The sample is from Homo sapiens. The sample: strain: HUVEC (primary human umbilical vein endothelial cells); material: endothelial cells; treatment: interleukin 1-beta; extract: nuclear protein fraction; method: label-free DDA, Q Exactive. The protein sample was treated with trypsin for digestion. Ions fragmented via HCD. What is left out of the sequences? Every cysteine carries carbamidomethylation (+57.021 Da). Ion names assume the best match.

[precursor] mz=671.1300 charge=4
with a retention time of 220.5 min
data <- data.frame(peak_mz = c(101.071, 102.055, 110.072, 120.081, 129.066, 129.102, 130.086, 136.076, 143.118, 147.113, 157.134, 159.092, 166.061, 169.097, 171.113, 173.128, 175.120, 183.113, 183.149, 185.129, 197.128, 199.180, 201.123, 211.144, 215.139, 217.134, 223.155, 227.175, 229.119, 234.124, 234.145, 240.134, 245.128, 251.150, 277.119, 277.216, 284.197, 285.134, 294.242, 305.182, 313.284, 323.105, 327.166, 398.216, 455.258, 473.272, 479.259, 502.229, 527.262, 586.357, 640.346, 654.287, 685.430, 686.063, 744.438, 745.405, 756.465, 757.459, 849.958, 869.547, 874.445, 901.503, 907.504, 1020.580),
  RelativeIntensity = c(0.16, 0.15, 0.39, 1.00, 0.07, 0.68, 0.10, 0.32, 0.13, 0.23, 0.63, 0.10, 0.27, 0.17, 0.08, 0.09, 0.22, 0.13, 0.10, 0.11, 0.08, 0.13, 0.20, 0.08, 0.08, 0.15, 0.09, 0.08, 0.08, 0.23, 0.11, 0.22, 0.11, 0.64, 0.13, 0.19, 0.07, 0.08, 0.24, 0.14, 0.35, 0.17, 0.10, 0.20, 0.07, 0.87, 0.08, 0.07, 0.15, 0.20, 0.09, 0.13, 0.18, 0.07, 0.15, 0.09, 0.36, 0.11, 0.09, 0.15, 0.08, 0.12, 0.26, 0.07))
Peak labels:
120.08,Imm-F
473.27,y5
129.10,y1-H2O
251.15,b2
157.13,int. LA-CO
110.07,Imm-H
756.47,y8
147.11,y1
240.13,int. PAA
586.36,y6
398.22,b3
685.43,y7
169.10,int. PA
101.07,Imm-Q
869.55,y9
217.13,int. PF-CO
527.26,b4
102.06,Imm-E
305.18,y3
199.18,int. LL-CO
143.12,int. LG-CO
277.12,int. FE
185.13,int. LA
234.15,y2
245.13,int. PF
183.15,int. LP-CO
327.17,int. PAAS
130.09,y1-NH3
223.16,a2
640.35,b5
849.96,b14 2+
285.13,int. HF
211.14,int. LP
227.18,int. LL
171.11,int. LG
455.26,y5-H2O
284.20,int. LAV
502.23,int. PFEQ
Top candidate: IHFELGKPFKPFEQLLAVLPAASK selected as M+1 (confidence 55%); IHFELGKPFKPFEQ(deam)LLAVLPAASK (confidence 35%)
Either deamidation, or the instrument picked a heavier isotope.
Source protein: 5'-3' exoribonuclease 1 (XRN1, Q8IZH2)
Protein positions: 500-523
Species: Homo sapiens
Observed mass: 2680.491 Da (M+1 peak)